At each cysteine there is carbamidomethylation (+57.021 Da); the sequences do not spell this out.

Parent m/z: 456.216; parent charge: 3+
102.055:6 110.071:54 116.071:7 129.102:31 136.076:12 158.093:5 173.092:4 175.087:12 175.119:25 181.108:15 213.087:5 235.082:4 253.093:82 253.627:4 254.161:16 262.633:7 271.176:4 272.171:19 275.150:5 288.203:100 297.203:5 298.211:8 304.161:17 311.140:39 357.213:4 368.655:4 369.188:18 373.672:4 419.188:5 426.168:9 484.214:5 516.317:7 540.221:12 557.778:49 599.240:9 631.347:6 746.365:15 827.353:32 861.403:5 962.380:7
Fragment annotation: 175.119 -> y1, 288.203 -> y2, 516.317 -> y4, 631.347 -> y5, 746.365 -> y6, 861.403 -> y7, 557.778 -> y9++, 253.093 -> b2, 253.627 -> b4++, 311.140 -> b5++, 368.655 -> b6++, 426.168 -> b7++, 540.221 -> b9++, 158.093 -> y1-NH3, 271.176 -> y2-NH3, 235.082 -> b2-H2O, 213.087 -> internal DP, 254.161 -> internal PR, 369.188 -> internal DPR, 484.214 -> internal DPRD, 599.240 -> internal PRDDD, 110.071 -> imm. H
Best hit: HDPRDDDLN(+0.98)LR [confident]
Molecular formula: C55H87N19O22; Order not fixed by the main ion series: H1-D2, P3-R4, L8-N9

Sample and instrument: Derived from Homo sapiens. Sample conditions: material: prostate tissue, FFPE radical prostatectomy; method: Super-SILAC spike-in standard, Q Exactive; extract: whole cell protein extract, FASP digest, SAX fractionation. For digestion, trypsin was used. Note that fragmentation was by HCD.